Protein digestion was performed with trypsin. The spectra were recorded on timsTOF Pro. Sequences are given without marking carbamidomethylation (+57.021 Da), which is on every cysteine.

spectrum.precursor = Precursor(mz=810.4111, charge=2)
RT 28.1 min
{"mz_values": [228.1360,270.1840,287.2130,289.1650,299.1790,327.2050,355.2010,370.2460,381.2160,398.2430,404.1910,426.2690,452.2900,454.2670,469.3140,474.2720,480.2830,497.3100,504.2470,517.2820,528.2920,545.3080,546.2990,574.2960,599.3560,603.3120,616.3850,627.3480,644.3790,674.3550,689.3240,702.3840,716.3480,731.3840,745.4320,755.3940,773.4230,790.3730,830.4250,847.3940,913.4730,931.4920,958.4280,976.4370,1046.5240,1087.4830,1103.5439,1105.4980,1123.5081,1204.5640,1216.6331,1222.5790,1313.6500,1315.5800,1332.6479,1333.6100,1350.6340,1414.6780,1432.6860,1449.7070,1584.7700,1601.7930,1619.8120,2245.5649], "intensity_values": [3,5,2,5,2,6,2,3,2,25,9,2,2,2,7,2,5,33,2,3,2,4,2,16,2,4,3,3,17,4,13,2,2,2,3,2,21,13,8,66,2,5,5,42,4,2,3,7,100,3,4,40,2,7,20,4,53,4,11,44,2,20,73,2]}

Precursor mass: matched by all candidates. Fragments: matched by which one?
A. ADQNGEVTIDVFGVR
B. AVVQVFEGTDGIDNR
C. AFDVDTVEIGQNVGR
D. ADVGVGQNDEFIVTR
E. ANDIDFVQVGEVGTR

B. The matched b and y ions number 0 for A, 21 for B, 0 for C, 0 for D and 1 for E.

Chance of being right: 99%
Marked peaks: 228.1360 (internal-VQ), 270.1840 (b3), 289.1650 (y2), 327.2050 (internal-VVQ), 370.2460 (a4), 381.2160 (b4-NH3), 398.2430 (b4), 404.1910 (y3), 469.3140 (a5), 474.2720 (internal-VQVF), 480.2830 (b5-NH3), 497.3100 (b5), 504.2470 (internal-QVFE), 517.2820 (y4), 574.2960 (y5), 616.3850 (a6), 627.3480 (b6-NH3), 644.3790 (b6), 689.3240 (y6), 716.3480 (y13-H2O(2+)), 745.4320 (a7), 773.4230 (b7), 790.3730 (y7), 847.3940 (y8), 913.4730 (b9-H2O), 931.4920 (b9), 958.4280 (y9-H2O), 976.4370 (y9), 1046.5240 (b10), 1103.5439 (b11), 1105.4980 (y10-H2O), 1123.5081 (y10), 1204.5640 (y11-H2O), 1216.6331 (b12), 1222.5790 (y11), 1313.6500 (b13-H2O), 1333.6100 (y12-NH3), 1350.6340 (y12), 1432.6860 (y13-NH3), 1449.7070 (y13), 1619.8120 (precursor)